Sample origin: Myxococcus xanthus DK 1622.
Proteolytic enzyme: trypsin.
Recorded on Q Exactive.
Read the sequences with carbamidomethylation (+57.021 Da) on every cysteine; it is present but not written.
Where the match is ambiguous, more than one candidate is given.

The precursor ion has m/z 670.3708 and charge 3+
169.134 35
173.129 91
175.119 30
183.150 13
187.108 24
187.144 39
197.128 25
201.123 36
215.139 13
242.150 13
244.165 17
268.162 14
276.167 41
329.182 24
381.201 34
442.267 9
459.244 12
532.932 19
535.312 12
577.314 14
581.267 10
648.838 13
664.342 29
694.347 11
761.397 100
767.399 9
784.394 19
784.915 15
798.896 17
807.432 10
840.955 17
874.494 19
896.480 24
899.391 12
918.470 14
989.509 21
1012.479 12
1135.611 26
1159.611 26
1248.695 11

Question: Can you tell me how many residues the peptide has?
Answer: It contains 19 residues.

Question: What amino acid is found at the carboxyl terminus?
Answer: Residue: arginine (R).

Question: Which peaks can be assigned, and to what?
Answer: 175.119 y1 | 577.314 y5 | 664.342 y6 | 761.397 y7 | 381.201 y7^2 | 989.509 y9 | 1159.611 y11 | 648.838 y12^2 | 840.955 y16^2 | 201.123 b2 | 329.182 b3 | 442.267 b4 | 1135.611 b11 | 1248.695 b12 | 459.244 y4-17 | 896.480 y17-17^2 | 173.129 a2 | 242.150 int(LQ)

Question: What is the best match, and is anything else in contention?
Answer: SLQLLSAHGIDIPSTVMAR, probability 90%

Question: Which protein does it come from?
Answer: Alpha-L-glutamate ligases, RimK family (MXAN_3061, Q1D7V4), residues 103 to 121.

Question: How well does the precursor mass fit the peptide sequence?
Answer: The calculated value is m/z 670.3665, and the resulting error is +6.5 ppm.